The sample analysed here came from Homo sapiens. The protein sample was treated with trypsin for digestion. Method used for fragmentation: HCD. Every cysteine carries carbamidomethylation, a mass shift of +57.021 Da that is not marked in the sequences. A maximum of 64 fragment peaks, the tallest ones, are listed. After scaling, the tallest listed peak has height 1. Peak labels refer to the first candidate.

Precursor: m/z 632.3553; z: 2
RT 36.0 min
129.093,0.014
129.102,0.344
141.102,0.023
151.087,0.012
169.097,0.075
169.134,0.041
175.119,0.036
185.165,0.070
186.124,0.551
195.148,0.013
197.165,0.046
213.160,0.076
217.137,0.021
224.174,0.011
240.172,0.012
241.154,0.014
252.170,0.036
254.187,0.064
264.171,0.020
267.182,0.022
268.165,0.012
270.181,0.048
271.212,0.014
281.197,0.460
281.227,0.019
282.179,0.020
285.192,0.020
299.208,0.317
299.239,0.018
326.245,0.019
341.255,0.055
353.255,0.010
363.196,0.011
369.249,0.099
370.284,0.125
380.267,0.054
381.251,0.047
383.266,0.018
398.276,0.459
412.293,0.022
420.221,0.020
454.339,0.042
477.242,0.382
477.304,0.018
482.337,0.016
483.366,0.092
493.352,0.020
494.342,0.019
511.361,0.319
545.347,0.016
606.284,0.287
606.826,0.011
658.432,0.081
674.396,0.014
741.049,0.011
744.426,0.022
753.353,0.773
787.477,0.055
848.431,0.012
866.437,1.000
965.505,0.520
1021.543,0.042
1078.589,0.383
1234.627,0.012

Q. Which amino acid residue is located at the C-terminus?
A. Arginine, symbol R.

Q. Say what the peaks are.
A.
175.119 y(1)
363.196 y(3)
420.221 y(4)
477.242 y(5)
606.284 y(6)
753.353 y(7)
866.437 y(8)
965.505 y(9)
1078.589 y(10)
186.124 b(2)
299.208 b(3)
398.276 b(4)
511.361 b(5)
658.432 b(6)
787.477 b(7)
848.431 y(8)-H2O
169.097 b(2)-NH3
281.197 b(3)-H2O
282.179 b(3)-NH3
380.267 b(4)-H2O
381.251 b(4)-NH3
493.352 b(5)-H2O
271.212 a(3)
370.284 a(4)
483.366 a(5)
185.165 internal LV-CO
213.160 internal LV
326.245 internal LVI
341.255 internal KLV
454.339 internal KLVI

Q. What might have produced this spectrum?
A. GKLVIFEGGTSR (99%)

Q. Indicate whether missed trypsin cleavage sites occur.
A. Yes, 1: after K2.

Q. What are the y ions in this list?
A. y1, y3, y4, y5, y6, y7, y8, y9 and y10.

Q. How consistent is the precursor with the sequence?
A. m/z (calc) = 632.3564; error = -1.8 ppm.